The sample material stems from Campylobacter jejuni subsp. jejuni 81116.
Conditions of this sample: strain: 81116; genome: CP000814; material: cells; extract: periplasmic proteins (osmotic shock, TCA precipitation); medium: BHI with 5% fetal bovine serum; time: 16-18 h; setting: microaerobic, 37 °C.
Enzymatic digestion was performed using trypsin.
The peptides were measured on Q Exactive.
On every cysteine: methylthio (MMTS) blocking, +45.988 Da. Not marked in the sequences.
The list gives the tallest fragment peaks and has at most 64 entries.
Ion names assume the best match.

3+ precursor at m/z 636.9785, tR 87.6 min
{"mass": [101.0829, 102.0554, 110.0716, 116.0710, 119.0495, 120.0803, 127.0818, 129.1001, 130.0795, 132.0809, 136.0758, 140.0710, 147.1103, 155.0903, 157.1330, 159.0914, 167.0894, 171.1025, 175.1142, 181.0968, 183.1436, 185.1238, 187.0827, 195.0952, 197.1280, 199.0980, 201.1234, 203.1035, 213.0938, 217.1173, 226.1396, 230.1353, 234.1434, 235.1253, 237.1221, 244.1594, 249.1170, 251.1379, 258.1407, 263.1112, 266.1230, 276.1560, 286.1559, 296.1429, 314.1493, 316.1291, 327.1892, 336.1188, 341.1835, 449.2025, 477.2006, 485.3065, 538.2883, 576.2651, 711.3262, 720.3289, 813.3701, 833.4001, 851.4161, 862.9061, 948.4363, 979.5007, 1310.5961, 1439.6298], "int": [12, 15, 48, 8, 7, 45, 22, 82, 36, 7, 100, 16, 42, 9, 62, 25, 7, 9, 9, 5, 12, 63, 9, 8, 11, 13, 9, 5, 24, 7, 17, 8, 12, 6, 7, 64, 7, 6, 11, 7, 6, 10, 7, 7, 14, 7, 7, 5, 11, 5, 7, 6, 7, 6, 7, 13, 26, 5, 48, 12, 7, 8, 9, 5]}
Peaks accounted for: 147.1103 y1 | 276.1560 y2 | 538.2883 y4 | 851.4161 y7 | 979.5007 y8 | 1310.5961 y11 | 1439.6298 y12 | 720.3289 y12(2+) | 813.3701 y13(2+) | 862.9061 y14(2+) | 258.1407 y2-18 | 833.4001 y7-18 | 711.3262 y12-18(2+) | 157.1330 a2 | 477.2006 int PTDY | 576.2651 int PTDYV | 102.0554 Imm-E | 136.0758 Imm-Y | 159.0914 Imm-W
Proposed peptide: ALVWEDDTKPTDYVEK (0.99)
PTMs: none; Formula: C86H129N19O30; Theoretical neutral mass: 1907.9153 Da; Error: -0.8 ppm; Explained intensity: 37%; Cleavages seen: 9 of 15; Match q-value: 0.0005; Species: Campylobacter jejuni; Observed mass: 1907.914 Da